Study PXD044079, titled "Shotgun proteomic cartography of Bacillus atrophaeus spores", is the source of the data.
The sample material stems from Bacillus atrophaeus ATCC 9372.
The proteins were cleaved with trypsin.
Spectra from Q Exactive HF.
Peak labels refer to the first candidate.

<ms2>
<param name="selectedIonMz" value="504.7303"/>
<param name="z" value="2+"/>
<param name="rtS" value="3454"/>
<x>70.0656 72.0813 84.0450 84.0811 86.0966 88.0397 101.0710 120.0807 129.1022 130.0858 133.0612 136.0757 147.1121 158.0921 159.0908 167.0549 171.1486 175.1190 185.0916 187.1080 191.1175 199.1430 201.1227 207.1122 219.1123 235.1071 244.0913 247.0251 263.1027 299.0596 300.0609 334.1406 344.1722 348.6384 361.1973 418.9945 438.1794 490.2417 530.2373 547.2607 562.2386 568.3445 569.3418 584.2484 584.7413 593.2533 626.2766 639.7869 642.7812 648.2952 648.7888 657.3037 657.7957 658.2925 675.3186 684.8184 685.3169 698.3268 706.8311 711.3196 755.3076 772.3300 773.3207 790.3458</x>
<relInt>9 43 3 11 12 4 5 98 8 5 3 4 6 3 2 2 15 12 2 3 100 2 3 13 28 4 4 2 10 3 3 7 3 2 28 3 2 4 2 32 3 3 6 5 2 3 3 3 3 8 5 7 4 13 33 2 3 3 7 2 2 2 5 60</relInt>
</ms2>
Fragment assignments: 191.12 (a2), 120.08 (F immonium), 790.35 (y6), 675.32 (y5), 547.26 (y4), 219.11 (b2), 361.20 (y2), 658.29 (y5-NH3), 175.12 (y1), 263.10 (FD internal), 334.14 (b3), 657.30 (y5-H2O), 773.32 (y6-NH3), 101.07 (Q immonium), 235.11 (FD-CO internal), 88.04 (D immonium), 244.09 (DQ internal), 490.24 (y3), 84.05 (E-H2O immonium), 344.17 (y2-NH3), 158.09 (y1-NH3), 159.09 (W immonium), 772.33 (y6-H2O), 530.24 (y4-NH3)
Shortlist: {"AFDQGEWR": "99%"}
Elemental formula: C45H61N13O14 | Theoretical neutral mass: 1007.4461 Da | Precursor mass error: -0.0 ppm | Bond coverage: 6 of 7 | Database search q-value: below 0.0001 | From protein: Aldehyde dehydrogenase (BATR1942_08325, A0ABM5LXD2) | Location: 69-76 | Taxon: Bacillus atrophaeus